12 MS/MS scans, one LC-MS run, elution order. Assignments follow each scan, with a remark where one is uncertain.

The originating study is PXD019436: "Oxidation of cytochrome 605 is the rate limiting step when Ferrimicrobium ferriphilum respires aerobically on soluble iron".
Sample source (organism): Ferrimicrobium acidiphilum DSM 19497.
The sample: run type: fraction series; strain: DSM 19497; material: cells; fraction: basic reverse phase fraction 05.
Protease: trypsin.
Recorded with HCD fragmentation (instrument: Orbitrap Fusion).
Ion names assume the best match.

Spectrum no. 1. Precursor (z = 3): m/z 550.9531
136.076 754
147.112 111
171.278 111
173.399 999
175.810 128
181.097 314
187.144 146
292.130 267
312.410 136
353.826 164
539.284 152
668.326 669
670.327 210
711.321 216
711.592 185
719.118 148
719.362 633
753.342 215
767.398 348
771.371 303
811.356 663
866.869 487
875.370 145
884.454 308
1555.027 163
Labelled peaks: y1 +K 147.112; y5 668.326; y6 +V 767.398; b6 670.327; b7 +T 771.371; b8 +L 884.454; imm(Y) 136.076
Shortlist: {"VRNNADTLVYQTEK": 0.90}
Matched intensity: 34%; Cleavages seen: 5 of 13

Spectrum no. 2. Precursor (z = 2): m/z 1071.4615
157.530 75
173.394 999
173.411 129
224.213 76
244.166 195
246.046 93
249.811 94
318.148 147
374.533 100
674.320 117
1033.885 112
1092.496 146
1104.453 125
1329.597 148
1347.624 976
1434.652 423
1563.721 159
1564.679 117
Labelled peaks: y2 +PK 244.166; y11 1092.496; y14 +PGT 1347.624; y14++ 674.320; y15 +S 1434.652; b3 +GIM[+15.9949] 318.148
Shortlist: {"GIM[+15.9949]TC[+57.0215]ESPGTSATEC[+57.0215]GSGVPK": 0.90}
Matched intensity: 47%; Cleavages seen: 5 of 20

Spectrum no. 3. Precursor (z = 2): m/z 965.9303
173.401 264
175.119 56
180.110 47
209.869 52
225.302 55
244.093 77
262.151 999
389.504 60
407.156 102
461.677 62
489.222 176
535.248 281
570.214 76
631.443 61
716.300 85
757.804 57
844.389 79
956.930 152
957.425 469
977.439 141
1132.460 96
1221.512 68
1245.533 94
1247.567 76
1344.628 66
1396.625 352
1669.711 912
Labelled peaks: y1 +R 175.119; y2 +S 262.151; y5 +SAD 535.248; y9 977.439; y9++ 489.222; y15++ 844.389; b2 +NE 244.093; b3 +Y 407.156; b4 +Y 570.214; b12 1396.625; b15 +SAD 1669.711; y11-NH3 1132.460; prec-H2O++ 956.930; prec-NH3++ 957.425
Shortlist: {"NEYYVLGDNRGN[+0.9840]SADSR": 0.90}
Matched intensity: 79%; Cleavages seen: 7 of 16

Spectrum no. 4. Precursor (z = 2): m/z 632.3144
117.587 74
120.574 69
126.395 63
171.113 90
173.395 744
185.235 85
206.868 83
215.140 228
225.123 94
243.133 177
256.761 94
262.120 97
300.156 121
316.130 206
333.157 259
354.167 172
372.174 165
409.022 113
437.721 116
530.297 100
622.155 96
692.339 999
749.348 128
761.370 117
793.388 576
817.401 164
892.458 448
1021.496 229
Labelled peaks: y6 692.339; y7 +T 793.388; y8 +V 892.458; y9 +E 1021.496; b2 +EL 243.133; b3 +E 372.174; y8-H2O++ 437.721; b2-H2O 225.123; b3-H2O 354.167; a2 215.140
Shortlist: {"ELEVTPEGFSR": 0.90}
Matched intensity: 54%; Cleavages seen: 4 of 10

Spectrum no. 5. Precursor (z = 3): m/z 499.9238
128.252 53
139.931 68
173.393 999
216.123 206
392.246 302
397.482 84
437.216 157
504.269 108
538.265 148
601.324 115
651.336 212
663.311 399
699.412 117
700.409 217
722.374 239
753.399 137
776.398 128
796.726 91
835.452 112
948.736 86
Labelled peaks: y4 504.269; y5 +F 651.336; y6 +A 722.374; y7 +L 835.452; b4 437.216; b6 +PE 663.311; b7 +L 776.398
Shortlist: {"IHAN[+0.9840]PELAFEEVK": 0.85}
Matched intensity: 34%; Cleavages seen: 5 of 12

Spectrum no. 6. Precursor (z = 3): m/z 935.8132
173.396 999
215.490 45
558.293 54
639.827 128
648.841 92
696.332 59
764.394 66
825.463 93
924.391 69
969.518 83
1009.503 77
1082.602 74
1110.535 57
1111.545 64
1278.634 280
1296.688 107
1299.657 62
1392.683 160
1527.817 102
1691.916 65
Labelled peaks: y9 1009.503; y10 +T 1110.535; y12 +PA 1278.634; y12++ 639.827; y13 +N 1392.683; b7 825.463; b9 +SG 969.518; b10 +L 1082.602; b14 1527.817; b14++ 764.394; b12-H2O 1296.688; b12-H2O++ 648.841; y10 isotope 1111.545
Shortlist: {"VTHQLFVSGLMTVNPATNTVYVNN[+0.9840]GK": 0.60, "VTHQLFVSGLMTVNPATN[+0.9840]TVYVNNGK": 0.15, "VTHQLFVSGLMTVNPATNTVYVN[+0.9840]NGK": 0.10}

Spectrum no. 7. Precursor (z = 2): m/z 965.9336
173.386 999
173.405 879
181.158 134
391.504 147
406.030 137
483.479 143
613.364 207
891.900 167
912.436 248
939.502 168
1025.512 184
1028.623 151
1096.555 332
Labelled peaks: y8 912.436; y9 +I 1025.512; y10 +A 1096.555
Shortlist: {"SMTDDEGVAIFISDTSDK": 0.60}

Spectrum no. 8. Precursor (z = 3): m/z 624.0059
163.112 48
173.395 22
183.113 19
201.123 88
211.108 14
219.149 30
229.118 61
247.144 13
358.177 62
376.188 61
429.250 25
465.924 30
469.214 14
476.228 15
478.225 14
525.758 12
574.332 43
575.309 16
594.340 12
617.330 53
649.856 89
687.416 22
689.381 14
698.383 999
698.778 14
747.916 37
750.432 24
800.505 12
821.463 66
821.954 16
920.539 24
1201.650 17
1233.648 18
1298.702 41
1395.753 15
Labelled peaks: y6 574.332; y7 +L 687.416; y8 +L 800.505; b8++ 478.225; y4-NH3 429.250; y15-H2O++ 821.463; y15-NH3++ 821.954; b8-H2O++ 469.214; b9-H2O++ 525.758; prec-H2O+++ 617.330
Shortlist: {"HAM[+15.9949]EQLQTLLLGALSAR selected as M+2": 0.50}

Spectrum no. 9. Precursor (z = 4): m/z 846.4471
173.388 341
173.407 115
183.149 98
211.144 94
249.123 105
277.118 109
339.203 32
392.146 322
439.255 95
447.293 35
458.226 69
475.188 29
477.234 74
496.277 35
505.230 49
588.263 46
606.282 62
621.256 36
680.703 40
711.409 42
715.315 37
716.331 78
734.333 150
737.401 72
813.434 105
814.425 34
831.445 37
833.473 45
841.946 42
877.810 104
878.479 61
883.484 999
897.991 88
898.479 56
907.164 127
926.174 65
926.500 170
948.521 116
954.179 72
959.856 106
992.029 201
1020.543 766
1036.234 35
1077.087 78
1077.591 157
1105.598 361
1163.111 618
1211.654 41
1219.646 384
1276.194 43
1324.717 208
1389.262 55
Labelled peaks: y12++ 711.409; y14++ +ML 833.473; y15++ +E 897.991; y16++ +T 948.521; y17++ +S 992.029; y18++ +G 1020.543; y18+++ 680.703; y19++ +L 1077.087; y20++ +G 1105.598; y20+++ 737.401; y21++ +D 1163.111; y22++ +I 1219.646; y22+++ 813.434; y23++ +I 1276.194; y24++ +P 1324.717; y24+++ 883.484; y25+++ +A 907.164; y26+++ +G 926.174; y27+++ +T 959.856; b2 +FE 277.118; b3 +D 392.146; b4 +L 505.230; b5 +T 606.282; b7 +GA 734.333; b5-H2O 588.263; b7-H2O 716.331; a2 249.123; a4 477.234; prec-NH3++++ 841.946; int(PI-CO) 183.149; int(PI) 211.144; int(GAPI) 339.203; int(PIID) 439.255; int(PIIDG) 496.277; y26+++ isotope 926.500; y19++ isotope 1077.591
Shortlist: {"FEDLTGAPIIDGLGSTEMLHIFLANRPGQIR selected as M+1": 0.99}
Matched intensity: 84%; Cleavages seen: 17 of 30

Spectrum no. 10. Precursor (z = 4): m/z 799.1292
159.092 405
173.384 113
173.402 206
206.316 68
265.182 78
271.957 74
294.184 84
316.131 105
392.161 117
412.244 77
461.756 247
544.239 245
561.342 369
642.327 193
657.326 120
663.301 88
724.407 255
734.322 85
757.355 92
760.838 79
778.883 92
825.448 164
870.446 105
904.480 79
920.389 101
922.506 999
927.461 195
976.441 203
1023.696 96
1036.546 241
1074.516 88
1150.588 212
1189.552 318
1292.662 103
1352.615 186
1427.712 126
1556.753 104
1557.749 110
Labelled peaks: y2 +FK 294.184; y5 +GPL 561.342; y6 +Y 724.407; y7 +T 825.448; y8 +P 922.506; y8++ 461.756; y9 +N 1036.546; y10 +N 1150.588; y11++ +Y 657.326; y12 +N 1427.712; y13 +E 1556.753; y13++ 778.883; b5 642.327; b6 +D 757.355; b7 +L 870.446; b8 +G 927.461; b9 +F 1074.516; b10 +D 1189.552; b11 +Y 1352.615; y8-H2O 904.480; int(PW[+31.9898]) 316.131; int(PW[+31.9898]ID) 544.239; imm(W) 159.092; y13 isotope 1557.749
Shortlist: {"VNPW[+31.9898]IDLGFDYWVENYNNPTYGPLFK": 0.80}

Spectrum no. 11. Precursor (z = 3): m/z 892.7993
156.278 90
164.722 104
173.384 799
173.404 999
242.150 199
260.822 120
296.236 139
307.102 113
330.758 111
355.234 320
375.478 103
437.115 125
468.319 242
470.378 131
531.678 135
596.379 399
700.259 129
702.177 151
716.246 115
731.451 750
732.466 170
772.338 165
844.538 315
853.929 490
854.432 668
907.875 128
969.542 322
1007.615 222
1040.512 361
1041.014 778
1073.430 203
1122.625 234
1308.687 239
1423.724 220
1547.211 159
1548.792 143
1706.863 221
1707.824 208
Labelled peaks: y7 731.451; y8 +L 844.538; y10 +DY 1122.625; y12 +GE 1308.687; y13 +D 1423.724; y15 +PW 1706.863; y15++ 853.929; y18++ +PFE 1040.512; b2 +LQ 242.150; b3 +L 355.234; b4 +L 468.319; b5 +Q 596.379; b8 +PFE 969.542; int(PWDGED) 700.259; y15++ isotope 854.432; y18++ isotope 1041.014
Shortlist: {"LQLLQPFEPWDGEDYLGLAVLMK selected as M+1": 0.99}
Matched intensity: 56%; Cleavages seen: 10 of 22

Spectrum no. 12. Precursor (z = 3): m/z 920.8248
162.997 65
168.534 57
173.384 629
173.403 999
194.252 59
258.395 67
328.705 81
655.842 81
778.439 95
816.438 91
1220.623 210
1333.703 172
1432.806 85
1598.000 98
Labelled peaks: y6 778.439; y10 1220.623; y11 +L 1333.703; y12 +V 1432.806; b9 816.438
Shortlist: {"EVAFAGAGLPSAVSAVLNDNVLTFLQ[+0.9840]R": 0.45, "EVAFAGAGLPSAVSAVLNDN[+0.9840]VLTFLQR": 0.05}